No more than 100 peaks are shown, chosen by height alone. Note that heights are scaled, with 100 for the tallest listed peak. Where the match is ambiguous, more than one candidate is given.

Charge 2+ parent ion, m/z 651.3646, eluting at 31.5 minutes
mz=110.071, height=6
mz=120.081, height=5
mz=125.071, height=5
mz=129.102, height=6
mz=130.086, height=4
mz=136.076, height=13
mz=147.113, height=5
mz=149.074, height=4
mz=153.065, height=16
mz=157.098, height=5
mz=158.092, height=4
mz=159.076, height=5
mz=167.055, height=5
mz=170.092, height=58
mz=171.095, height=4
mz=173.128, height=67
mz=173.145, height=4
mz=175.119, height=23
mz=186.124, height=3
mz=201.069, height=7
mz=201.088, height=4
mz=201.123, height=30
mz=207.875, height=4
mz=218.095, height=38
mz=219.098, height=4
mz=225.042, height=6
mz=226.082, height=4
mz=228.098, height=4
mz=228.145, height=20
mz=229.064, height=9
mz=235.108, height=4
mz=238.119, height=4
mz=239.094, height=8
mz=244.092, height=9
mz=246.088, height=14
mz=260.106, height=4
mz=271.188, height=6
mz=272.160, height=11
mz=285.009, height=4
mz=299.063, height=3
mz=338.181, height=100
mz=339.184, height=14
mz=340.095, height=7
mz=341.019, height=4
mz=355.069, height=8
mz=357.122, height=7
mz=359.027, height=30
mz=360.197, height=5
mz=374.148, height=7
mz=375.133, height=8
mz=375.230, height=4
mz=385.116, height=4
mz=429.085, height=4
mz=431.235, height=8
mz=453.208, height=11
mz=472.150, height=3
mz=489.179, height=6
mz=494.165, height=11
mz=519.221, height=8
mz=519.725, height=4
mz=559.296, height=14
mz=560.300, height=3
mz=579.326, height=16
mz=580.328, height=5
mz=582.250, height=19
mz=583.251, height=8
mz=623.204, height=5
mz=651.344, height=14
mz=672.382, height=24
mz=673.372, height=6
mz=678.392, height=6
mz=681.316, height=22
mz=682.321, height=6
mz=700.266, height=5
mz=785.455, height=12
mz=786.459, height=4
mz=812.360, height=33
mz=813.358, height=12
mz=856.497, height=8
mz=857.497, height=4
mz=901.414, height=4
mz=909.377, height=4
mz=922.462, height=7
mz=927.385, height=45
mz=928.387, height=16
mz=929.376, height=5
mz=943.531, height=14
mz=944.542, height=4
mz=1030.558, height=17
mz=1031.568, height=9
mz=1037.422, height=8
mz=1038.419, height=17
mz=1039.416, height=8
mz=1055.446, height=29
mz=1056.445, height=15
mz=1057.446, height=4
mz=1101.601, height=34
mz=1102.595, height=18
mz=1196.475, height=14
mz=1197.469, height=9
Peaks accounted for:
173.13 a2
1101.60 y11
201.12 b2
672.38 y6
175.12 y1
1102.60 y11 M+1
1030.56 y10
943.53 y9
559.30 y5
785.46 y7
272.16 b3
1031.57 y10 M+1
431.24 y4
856.50 y8
360.20 y3
786.46 y7 M+1
857.50 y8 M+1
158.09 y1-NH3
944.54 y9 M+1
560.30 y5 M+1
Call: TVASSALLQAANR
Match probability: 99%
PTMs: none
Elemental formula: C54H96N18O19
Theoretical neutral mass: 1300.7099 Da
Precursor mass error: +3.6 ppm
Matched intensity: 26%
Bonds covered: 10 of 12
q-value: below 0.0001
Observed mass: 1300.715 Da

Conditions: The proteins were cleaved with trypsin. The spectra come from Q Exactive, and fragmentation was by HCD.